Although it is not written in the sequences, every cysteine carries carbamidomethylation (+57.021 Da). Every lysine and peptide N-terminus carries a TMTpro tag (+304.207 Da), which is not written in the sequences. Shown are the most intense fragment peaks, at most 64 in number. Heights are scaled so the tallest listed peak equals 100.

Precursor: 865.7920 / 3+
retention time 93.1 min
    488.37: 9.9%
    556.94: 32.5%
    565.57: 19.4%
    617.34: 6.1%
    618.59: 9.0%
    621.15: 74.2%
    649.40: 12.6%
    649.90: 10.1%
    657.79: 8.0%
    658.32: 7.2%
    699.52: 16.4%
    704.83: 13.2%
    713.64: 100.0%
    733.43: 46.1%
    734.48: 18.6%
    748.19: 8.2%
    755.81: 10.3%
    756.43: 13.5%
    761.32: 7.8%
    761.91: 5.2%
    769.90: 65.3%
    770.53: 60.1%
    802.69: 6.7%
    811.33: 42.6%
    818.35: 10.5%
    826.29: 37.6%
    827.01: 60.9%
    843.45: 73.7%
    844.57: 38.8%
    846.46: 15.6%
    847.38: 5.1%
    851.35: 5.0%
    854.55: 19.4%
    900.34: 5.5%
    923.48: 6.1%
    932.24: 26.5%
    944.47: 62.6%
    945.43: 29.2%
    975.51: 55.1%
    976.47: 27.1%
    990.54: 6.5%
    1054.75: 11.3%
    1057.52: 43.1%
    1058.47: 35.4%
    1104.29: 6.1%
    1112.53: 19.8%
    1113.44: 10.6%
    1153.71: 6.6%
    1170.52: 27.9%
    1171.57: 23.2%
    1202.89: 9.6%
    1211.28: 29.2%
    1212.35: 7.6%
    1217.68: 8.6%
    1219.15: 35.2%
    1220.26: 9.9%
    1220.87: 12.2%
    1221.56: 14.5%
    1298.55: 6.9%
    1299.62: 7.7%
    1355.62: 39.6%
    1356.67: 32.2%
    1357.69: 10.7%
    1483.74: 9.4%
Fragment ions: 713.64 = b(10)^2+; 621.15 = b(8)^2+; 843.45 = y(7); 769.90 = b(11)^2+; 944.47 = y(8); 975.51 = b(6); 733.43 = b(4); 1057.52 = y(9); 811.33 = y(14)^2+; 1355.62 = y(12); 844.57 = y(7) isotope; 826.29 = b(12)^2+; 1058.47 = y(9) isotope; 556.94 = b(7)^2+; 1356.67 = y(12) isotope; 1211.28 = b(19)^2+; 945.43 = y(8) isotope; 1170.52 = y(10); 976.47 = b(6) isotope; 932.24 = y(16)^2+; 1171.57 = y(10) isotope; 1112.53 = b(7); 734.48 = b(4) isotope; 846.46 = b(5); 704.83 = b(10)-NH3^2+ or b(10)-H2O^2+; 649.40 = b(9)^2+; 1054.75 = b(16)^2+; 1113.44 = b(7) isotope; 649.90 = y(11)^2+; 488.37 = y(4) or b(6)^2+; 1483.74 = y(13); 1298.55 = y(11); 1153.71 = b(18)^2+; 617.34 = y(5); 1104.29 = b(17)^2+; 847.38 = b(5) isotope
Sequences that fit:
#1 AELDLEHQGQLLTPEEVVDR (confidence 99%)
Formula: C106[13C]7H184N28[15N]2O39
Mass error: +1.1 ppm
Intensity explained: 73%
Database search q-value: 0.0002
Source protein: Guanylyl cyclase-activating protein 2 (Guca1b, Q8VBV8)
Location: 130-149

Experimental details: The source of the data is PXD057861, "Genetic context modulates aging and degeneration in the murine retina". In terms of species, the sample is from Mus musculus. Experimental condition: material: retina; mixed conditions: nine mouse strains at 4, 12 and 18 months, both sexes, plus pooled carrier channel. Enzyme: trypsin. Run on Orbitrap Eclipse, fragmented with CID. Fragment tolerance: 0.5 m/z.